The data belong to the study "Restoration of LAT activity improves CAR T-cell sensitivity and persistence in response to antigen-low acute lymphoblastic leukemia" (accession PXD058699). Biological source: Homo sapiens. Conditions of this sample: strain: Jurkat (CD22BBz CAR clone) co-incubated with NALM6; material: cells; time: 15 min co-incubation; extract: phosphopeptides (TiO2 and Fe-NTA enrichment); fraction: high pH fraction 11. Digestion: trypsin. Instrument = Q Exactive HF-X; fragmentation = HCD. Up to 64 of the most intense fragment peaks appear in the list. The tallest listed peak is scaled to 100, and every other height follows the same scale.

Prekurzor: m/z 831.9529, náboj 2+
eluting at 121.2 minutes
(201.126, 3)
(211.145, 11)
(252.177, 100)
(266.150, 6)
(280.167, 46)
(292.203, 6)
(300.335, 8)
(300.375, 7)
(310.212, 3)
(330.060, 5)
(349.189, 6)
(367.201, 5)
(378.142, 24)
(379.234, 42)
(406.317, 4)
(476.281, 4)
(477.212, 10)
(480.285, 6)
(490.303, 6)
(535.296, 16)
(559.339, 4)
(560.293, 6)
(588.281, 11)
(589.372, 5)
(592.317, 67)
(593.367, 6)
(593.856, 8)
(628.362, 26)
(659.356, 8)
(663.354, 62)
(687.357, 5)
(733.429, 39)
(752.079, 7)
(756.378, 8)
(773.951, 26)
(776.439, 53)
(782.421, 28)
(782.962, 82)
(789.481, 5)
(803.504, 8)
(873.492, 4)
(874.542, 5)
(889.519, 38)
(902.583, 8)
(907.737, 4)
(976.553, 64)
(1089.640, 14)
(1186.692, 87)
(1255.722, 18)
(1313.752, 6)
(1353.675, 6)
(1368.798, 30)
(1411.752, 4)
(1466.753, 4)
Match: VPLS(+79.97)PLSLLAGPADAR(+6.02) - 0.99
Modifications: phosphorylation on S4 and a heavy SILAC label on R16 | Formula: C65[13C]6H122N19O24P | Calculated monoisotopic mass: 1661.8849 Da | Error: +3.8 ppm | Matched intensity: 85% | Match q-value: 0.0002 | Protein: CREB-regulated transcription coactivator 2 (CRTC2, Q53ET0) | Location: 430-445
Assignments:
y2	252.177
y3	367.201
y5	535.296
y6	592.317
y7	663.354
y8	776.439
y9	889.519
y10	976.553
y11	1089.640
y12	1186.692
y12(2+)	593.856
y13	1353.675
y14	1466.753
y15(2+)	782.421
b3	310.212
b4	477.212
b6	687.357
y3-H2O	349.189
y13-H3PO4	1255.722
y13-H3PO4(2+)	628.362
y14-H3PO4	1368.798
y15-H3PO4(2+)	733.429
b3-H2O	292.203
b4-H3PO4	379.234
b5-H3PO4	476.281
b6-H3PO4	589.372
b7-H2O	756.378
b8-H3PO4	789.481
b9-H3PO4	902.583
b14-H3PO4	1313.752
a6	659.356
parent-H3PO4(2+)	782.962
int(LS)	201.126
int(PL)	211.145
int(PLS(+79.97))	378.142
int(PLS(+79.97)PL)	588.281